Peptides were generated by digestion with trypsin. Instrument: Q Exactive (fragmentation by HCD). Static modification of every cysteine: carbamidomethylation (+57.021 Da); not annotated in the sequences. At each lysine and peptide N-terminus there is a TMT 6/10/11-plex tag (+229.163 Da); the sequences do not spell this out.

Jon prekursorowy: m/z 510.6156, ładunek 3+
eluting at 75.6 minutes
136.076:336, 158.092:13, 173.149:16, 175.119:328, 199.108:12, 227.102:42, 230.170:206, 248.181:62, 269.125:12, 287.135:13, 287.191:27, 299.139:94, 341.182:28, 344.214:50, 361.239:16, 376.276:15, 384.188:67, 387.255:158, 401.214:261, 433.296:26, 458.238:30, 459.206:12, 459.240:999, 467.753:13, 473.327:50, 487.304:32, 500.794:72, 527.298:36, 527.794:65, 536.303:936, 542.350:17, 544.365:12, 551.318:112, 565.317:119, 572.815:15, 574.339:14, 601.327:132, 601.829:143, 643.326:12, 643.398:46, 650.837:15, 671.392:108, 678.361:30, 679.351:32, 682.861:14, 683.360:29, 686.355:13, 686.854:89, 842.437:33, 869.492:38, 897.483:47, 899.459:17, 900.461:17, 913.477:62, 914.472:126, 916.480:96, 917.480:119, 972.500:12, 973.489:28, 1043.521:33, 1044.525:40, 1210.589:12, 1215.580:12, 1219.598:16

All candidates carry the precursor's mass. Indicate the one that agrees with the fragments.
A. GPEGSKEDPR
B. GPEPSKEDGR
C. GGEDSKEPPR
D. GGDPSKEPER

Pick D, GGDPSKEPER. Matched b and y ions by option: 3 for A, 3 for B, 4 for C and 10 for D.

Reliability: 99%
Ion assignments: y(1) (175.119), y(3) (401.214), y(7)(2+) (536.303), b(1) (287.191), b(2) (344.214), b(3) (459.240), b(5) (643.326), b(6)(2+) (500.794), b(7)(2+) (565.317), b(9)(2+) (678.361), y(1)-NH3 (158.092), y(2)-NH3 (287.135), y(3)-NH3 (384.188), y(7)-H2O(2+) (527.298), y(7)-NH3(2+) (527.794), internal EP-CO (199.108), internal EP (227.102), internal KE (487.304), internal PSK (542.350), internal SKE (574.339), internal PSKE (671.392), internal PSKEPE (897.483), intact tag (230.170)